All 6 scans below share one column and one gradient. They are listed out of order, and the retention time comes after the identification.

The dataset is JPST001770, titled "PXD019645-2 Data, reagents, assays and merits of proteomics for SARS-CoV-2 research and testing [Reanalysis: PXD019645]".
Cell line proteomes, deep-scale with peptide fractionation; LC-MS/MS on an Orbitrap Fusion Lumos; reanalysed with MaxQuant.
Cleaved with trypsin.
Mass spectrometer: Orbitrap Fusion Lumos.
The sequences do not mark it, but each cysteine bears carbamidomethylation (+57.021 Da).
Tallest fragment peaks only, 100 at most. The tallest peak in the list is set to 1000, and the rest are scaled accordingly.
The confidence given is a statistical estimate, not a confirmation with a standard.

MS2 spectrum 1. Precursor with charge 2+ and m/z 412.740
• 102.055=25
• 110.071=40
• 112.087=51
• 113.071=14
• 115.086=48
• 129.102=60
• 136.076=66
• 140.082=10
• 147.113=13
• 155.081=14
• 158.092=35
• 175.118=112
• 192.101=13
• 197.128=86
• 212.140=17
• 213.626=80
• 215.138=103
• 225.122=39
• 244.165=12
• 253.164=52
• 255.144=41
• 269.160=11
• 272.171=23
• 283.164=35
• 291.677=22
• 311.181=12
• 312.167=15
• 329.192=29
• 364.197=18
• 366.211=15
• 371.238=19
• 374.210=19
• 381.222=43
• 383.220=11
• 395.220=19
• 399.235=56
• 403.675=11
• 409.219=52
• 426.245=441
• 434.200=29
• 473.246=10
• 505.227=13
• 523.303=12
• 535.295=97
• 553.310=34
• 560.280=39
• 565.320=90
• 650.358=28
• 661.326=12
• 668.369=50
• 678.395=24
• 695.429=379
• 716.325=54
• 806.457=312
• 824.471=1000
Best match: ELRPGPR [99%]
Peak identities: a1 = 102.055, R-NH3 immonium = 112.087, int(PG) = 155.081, y1-NH3 = 158.092, y1 = 175.118, y4++ = 213.626, a2 = 215.138, b2-H2O = 225.122, y2-NH3 = 255.144, y2 = 272.171, y5-NH3++ = 283.164, y5++ = 291.677, y3-H2O = 311.181, y3-NH3 = 312.167, y3 = 329.192, a3 = 371.238, b3-H2O = 381.222, b3 = 399.235, y4-NH3 = 409.219, y4 = 426.245, b5-H2O = 535.295, b5 = 553.310, y5-NH3 = 565.320, b6 = 650.358, y6 = 695.429, p = 824.471
Recorded at 3.3 min

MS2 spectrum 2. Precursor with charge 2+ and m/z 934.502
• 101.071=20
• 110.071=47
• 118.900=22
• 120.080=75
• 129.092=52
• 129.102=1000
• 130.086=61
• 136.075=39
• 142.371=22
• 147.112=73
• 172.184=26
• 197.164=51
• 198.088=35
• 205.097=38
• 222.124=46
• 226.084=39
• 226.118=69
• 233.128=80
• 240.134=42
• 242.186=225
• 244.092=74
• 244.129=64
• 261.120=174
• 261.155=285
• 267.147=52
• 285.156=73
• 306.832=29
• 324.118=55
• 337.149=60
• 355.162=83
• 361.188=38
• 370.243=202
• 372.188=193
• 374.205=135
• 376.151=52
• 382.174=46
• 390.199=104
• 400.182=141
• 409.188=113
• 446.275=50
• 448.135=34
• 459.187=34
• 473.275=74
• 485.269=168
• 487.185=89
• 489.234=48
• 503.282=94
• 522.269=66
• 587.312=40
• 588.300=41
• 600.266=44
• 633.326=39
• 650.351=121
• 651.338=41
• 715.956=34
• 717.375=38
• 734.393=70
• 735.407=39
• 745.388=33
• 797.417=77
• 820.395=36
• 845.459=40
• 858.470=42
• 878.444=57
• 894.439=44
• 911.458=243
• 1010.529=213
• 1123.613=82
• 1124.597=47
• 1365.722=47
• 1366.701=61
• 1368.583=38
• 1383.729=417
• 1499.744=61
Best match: LKQDPYLVNFFLENK [99%]
Peak identities: Q immonium = 101.071, F immonium = 120.080, y1-H2O = 129.102, y1-NH3 = 130.086, Y immonium = 136.075, y1 = 147.112, b2 = 242.186, int(QD) = 244.092, y2-NH3 = 244.129, y2 = 261.155, int(VNF) = 361.188, b3 = 370.243, y3-H2O = 372.188, int(PYL) = 374.205, int(DPY) = 376.151, y3 = 390.199, int(NFF) = 409.188, int(PYLV) = 473.275, b4 = 485.269, int(DPYL) = 489.234, y4 = 503.282, int(NFFL) = 522.269, y5-NH3 = 633.326, y5 = 650.351, b6 = 745.388, y6 = 797.417, b7 = 858.470, y7-NH3 = 894.439, y7 = 911.458, y8 = 1010.529, y9 = 1123.613, b11 = 1365.722, y11-NH3 = 1366.701, y11 = 1383.729
Recorded at 13.9 min

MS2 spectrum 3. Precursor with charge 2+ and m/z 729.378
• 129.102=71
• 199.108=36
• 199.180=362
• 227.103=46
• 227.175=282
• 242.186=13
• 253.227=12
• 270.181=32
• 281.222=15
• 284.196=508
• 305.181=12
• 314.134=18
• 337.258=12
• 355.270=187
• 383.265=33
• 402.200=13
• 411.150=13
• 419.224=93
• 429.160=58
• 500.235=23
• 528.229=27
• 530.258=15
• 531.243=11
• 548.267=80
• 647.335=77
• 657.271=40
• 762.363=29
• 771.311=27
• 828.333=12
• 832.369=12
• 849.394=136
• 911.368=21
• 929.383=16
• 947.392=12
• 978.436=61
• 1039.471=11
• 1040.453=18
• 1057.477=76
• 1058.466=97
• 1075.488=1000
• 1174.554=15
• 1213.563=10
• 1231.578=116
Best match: LIGVPESDVENGTK [99%]
Peak identities: y1-H2O = 129.102, int(PE-CO) = 199.108, a2 = 199.180, int(PE) = 227.103, b2 = 227.175, int(IGV) = 270.181, b3 = 284.196, y3 = 305.181, int(PES) = 314.134, a4 = 355.270, b4 = 383.265, y4-NH3 = 402.200, y4 = 419.224, int(PESD) = 429.160, int(PESDV) = 528.229, y5-H2O = 530.258, y5-NH3 = 531.243, y5 = 548.267, y6 = 647.335, int(PESDVE) = 657.271, y7 = 762.363, y8-NH3 = 832.369, y8 = 849.394, y9 = 978.436, y10-H2O = 1057.477, y10-NH3 = 1058.466, y10 = 1075.488, y11 = 1174.554, y12-H2O = 1213.563, y12 = 1231.578
Recorded at 9.2 min

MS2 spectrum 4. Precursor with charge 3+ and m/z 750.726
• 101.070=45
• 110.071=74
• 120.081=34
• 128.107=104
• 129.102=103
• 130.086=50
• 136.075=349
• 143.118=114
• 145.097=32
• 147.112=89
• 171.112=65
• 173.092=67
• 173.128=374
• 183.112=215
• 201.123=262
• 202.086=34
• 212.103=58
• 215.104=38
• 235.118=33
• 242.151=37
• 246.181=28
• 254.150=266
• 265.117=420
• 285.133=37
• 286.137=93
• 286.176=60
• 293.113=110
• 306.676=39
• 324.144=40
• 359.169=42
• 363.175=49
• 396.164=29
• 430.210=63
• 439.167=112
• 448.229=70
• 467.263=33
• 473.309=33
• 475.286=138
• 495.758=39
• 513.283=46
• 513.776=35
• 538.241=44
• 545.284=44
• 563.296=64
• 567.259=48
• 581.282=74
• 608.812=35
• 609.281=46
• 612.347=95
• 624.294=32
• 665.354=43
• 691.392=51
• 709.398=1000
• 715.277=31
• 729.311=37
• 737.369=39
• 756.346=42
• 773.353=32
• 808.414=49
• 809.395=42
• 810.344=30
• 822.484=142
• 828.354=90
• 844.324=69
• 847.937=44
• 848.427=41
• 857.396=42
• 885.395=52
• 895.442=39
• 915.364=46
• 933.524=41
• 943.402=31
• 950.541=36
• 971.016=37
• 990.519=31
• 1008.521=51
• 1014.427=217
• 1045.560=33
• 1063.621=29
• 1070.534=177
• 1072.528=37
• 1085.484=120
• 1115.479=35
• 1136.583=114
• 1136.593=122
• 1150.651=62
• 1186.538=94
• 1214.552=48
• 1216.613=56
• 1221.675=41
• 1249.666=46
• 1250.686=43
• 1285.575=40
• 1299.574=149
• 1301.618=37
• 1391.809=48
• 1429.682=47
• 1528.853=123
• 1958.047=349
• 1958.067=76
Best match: YEPNFAHGLASLQIPHGATVK [99%]
Peak identities: Q immonium = 101.070, H immonium = 110.071, F immonium = 120.081, y1-H2O = 129.102, y1-NH3 = 130.086, Y immonium = 136.075, y1 = 147.112, y4-NH3++ = 201.123, int(GLA) = 242.151, y2 = 246.181, a2 = 265.117, b2 = 293.113, y6++ = 306.676, int(PNF) = 359.169, int(PHGA) = 363.175, int(PNFA) = 430.210, y9-NH3++ = 467.263, y5 = 475.286, int(PHGATV) = 563.296, y6 = 612.347, y7-H2O = 691.392, y7 = 709.398, y8 = 822.484, y9-NH3 = 933.524, y9 = 950.541, y19-NH3++ = 971.016, y10 = 1063.621, y11 = 1150.651, y14 = 1391.809, y15 = 1528.853, y19 = 1958.067
Recorded at 11.3 min

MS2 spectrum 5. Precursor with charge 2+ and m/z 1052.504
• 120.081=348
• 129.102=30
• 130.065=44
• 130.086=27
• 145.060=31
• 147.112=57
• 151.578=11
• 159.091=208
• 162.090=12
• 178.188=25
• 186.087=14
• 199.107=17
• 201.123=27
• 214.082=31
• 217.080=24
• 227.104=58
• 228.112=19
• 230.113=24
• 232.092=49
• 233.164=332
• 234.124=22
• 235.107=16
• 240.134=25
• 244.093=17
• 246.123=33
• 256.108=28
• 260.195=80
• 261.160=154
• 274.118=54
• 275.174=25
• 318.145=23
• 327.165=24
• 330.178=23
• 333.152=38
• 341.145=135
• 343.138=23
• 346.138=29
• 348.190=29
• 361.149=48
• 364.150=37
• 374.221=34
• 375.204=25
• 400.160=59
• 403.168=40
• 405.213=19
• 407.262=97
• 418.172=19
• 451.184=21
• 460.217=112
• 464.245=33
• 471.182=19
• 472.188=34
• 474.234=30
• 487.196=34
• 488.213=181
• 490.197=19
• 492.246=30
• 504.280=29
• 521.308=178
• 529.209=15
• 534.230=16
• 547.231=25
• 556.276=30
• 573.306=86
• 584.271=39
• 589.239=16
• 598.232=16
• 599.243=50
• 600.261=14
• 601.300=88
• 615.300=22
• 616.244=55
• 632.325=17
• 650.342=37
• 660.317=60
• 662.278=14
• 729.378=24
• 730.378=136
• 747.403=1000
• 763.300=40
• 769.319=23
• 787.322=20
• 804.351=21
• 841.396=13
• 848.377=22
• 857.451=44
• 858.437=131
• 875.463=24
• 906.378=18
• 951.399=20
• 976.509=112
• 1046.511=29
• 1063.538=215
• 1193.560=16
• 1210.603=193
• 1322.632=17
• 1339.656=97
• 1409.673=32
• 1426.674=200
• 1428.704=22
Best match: FLSGSWSEFSTQPENFLK [99%]
Peak identities: F immonium = 120.081, y1-H2O = 129.102, y1-NH3 = 130.086, int(SG) = 145.060, y1 = 147.112, W immonium = 159.091, int(PE-CO) = 199.107, int(LS) = 201.123, int(SGS-H2O) = 214.082, int(SE) = 217.080, int(PE) = 227.104, int(TQ) = 230.113, int(SGS) = 232.092, a2 = 233.164, int(FS) = 235.107, int(EN) = 244.093, int(SW-CO) = 246.123, int(SW-H2O) = 256.108, y2 = 260.195, b2 = 261.160, int(SW) = 274.118, int(TQP) = 327.165, b3-H2O = 330.178, int(PEN) = 341.145, int(SWS-H2O) = 343.138, int(SEF-H2O) = 346.138, b3 = 348.190, int(SWS) = 361.149, int(SEF) = 364.150, int(NFL) = 375.204, b4 = 405.213, y3 = 407.262, int(SGSW) = 418.172, int(SEFS) = 451.184, b5-H2O = 474.234, int(PENF) = 488.213, b5 = 492.246, y4-NH3 = 504.280, y4 = 521.308, int(PENFL) = 601.300, y5 = 650.342, b6-H2O = 660.317, y6-NH3 = 730.378, y6 = 747.403, y14-H2O++ = 841.396, y7-H2O = 857.451, y7-NH3 = 858.437, y7 = 875.463, y8 = 976.509, y9-NH3 = 1046.511, y9 = 1063.538, y10 = 1210.603, y11-NH3 = 1322.632, y11 = 1339.656, y12-NH3 = 1409.673, y12 = 1426.674
Recorded at 15.4 min

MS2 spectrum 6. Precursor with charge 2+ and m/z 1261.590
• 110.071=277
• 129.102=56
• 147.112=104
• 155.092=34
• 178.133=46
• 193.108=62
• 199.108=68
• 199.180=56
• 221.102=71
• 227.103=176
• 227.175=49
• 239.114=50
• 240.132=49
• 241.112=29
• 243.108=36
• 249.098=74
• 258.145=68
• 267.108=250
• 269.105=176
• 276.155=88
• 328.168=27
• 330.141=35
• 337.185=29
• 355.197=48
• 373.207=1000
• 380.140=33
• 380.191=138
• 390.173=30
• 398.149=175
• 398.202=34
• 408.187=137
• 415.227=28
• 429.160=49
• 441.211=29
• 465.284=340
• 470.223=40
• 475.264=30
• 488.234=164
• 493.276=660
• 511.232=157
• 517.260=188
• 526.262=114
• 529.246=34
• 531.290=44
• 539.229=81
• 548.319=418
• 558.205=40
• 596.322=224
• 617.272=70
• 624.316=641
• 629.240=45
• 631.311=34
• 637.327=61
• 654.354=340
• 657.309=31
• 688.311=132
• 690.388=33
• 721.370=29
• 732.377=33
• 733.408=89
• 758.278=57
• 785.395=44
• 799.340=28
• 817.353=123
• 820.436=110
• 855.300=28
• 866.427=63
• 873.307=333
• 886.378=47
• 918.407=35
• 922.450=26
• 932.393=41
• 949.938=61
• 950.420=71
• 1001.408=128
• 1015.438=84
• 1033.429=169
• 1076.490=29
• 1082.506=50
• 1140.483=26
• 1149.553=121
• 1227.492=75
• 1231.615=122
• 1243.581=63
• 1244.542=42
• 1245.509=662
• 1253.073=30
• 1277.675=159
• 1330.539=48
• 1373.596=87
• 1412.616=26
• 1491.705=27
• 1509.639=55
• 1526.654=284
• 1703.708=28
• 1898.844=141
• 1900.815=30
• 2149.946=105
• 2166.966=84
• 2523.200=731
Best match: ILEHMPVSNQKPDTDEAEDPEK [99%]
Peak identities: H immonium = 110.071, y1-H2O = 129.102, y1 = 147.112, int(PE-CO) = 199.108, a2 = 199.180, int(PE) = 227.103, b2 = 227.175, int(EH-CO) = 239.114, int(HM-CO) = 241.112, int(NQ) = 243.108, int(EH-H2O) = 249.098, y2-H2O = 258.145, int(EH) = 267.108, int(HM) = 269.105, y2 = 276.155, int(MPV) = 328.168, int(SNQ) = 330.141, y3-H2O = 355.197, y3 = 373.207, int(EHM-H2O) = 380.140, int(LEH) = 380.191, int(EHM) = 398.149, int(PVSN) = 398.202, int(PDTD) = 429.160, a4 = 465.284, y4-H2O = 470.223, b4-H2O = 475.264, y4 = 488.234, b4 = 493.276, int(LEHM) = 511.232, int(PVSNQ) = 526.262, int(PDTDE) = 558.205, a5 = 596.322, y5 = 617.272, b5 = 624.316, int(PDTDEA) = 629.240, int(PVSNQK) = 654.354, y6 = 688.311, b6 = 721.370, y7-H2O = 799.340, y7 = 817.353, b7 = 820.436, y8 = 932.393, y17++ = 949.938, y18++ = 1015.438, y9 = 1033.429, b10 = 1149.553, y11-H2O = 1227.492, y11 = 1245.509, p-NH3++ = 1253.073, b11 = 1277.675, y12 = 1373.596, y17 = 1898.844, b19 = 2149.946, y19 = 2166.966
Recorded at 7.1 min